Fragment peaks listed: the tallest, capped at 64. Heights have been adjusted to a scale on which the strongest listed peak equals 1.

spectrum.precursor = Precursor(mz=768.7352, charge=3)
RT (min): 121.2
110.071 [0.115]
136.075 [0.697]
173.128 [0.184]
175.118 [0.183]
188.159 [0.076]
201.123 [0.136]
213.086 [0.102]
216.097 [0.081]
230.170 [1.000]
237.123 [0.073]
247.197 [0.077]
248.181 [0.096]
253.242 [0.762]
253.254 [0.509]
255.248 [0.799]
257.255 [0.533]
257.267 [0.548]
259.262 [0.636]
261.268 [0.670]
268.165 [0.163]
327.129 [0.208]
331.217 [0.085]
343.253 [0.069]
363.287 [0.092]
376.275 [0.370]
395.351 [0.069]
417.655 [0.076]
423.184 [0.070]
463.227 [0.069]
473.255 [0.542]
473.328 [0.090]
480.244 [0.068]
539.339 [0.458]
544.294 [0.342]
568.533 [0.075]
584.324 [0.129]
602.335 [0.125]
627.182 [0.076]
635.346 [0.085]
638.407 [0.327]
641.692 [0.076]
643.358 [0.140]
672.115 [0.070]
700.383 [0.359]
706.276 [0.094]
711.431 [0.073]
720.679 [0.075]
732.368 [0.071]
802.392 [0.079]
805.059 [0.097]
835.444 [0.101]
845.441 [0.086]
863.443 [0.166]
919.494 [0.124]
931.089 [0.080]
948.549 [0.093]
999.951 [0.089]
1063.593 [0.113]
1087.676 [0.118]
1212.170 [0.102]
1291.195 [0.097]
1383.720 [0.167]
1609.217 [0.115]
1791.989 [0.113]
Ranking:
  (+229.16)-GAN(+0.98)AVGYTNYPDNVVYK(+229.16) [fairly high]
PTMs: a TMT 6/10/11-plex tag on the N-terminus, deamidation on N3 and a TMT 6/10/11-plex tag on K17; Formula: C99[13C]8H160N22[15N]2O32; Precursor mass error: -0.1 ppm; Share of listed intensity explained: 35%; Bond coverage: 9 of 16; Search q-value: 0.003; Taxon: Mytilus galloprovincialis; Residues whose order the peaks leave open: G1-N3, T8-Y10, P11-V14
Matched peaks: cleaved tag at 230.170, immonium Y at 136.075, b3 at 473.255, y2 at 539.339, y1 at 376.275, b6 at 700.383, b4 at 544.294, y3 at 638.407, int(PDN) at 327.129, b7 at 863.443, b5 at 643.358, y7 at 1063.593, b7-H2O at 845.441

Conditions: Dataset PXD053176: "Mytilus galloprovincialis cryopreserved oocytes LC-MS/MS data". Sampled organism(s): Mytilus galloprovincialis. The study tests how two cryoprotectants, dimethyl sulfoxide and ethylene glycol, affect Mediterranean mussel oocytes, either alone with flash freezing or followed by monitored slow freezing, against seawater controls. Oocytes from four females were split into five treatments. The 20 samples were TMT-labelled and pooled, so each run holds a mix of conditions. Protease used: trypsin. Spectra were acquired on LTQ Orbitrap Elite.